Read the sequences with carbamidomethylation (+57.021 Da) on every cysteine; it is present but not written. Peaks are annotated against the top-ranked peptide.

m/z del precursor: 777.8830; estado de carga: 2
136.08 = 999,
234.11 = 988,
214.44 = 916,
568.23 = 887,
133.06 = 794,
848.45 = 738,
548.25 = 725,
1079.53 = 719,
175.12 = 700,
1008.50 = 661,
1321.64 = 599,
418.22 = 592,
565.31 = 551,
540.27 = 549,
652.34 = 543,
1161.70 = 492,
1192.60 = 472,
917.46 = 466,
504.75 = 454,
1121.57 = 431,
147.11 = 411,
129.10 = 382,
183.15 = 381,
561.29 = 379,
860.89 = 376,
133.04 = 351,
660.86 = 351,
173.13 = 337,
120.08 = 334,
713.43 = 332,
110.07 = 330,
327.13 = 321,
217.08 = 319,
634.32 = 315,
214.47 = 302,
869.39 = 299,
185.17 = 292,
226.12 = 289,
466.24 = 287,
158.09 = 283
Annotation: 133.06 (y1) | 234.11 (y2) | 466.24 (b4) | 565.31 (b5) | 652.34 (b6) | 848.45 (b8) | 1008.50 (b9) | 504.75 (b9++) | 1121.57 (b10) | 561.29 (b10++) | 1192.60 (b11) | 1321.64 (b12) | 217.08 (y2-NH3) | 634.32 (b6-H2O) | 110.07 (imm. H) | 133.04 (imm. C(cam))
Sequences that fit:
#1 INTHVSPVCLAETN 99%
Calculated mass: 1553.7508 Da
Bond coverage: 9 of 13
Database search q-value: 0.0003
Peptide ends: one end was not made by the enzyme

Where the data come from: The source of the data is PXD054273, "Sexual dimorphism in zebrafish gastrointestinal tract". The sample derives from Danio rerio. GI tract homogenized in 1% SDS with sonication; proteins run ~2 cm into 12% SDS-PAGE, in-gel reduction, alkylation and trypsin digestion; peptides extracted with formic acid/acetonitrile; label-free LC-MS/MS on Q Exactive HF. Sample details: material: gastrointestinal tract. For digestion, trypsin was used. Instrument used: Q Exactive HF. Fragmentation used: HCD.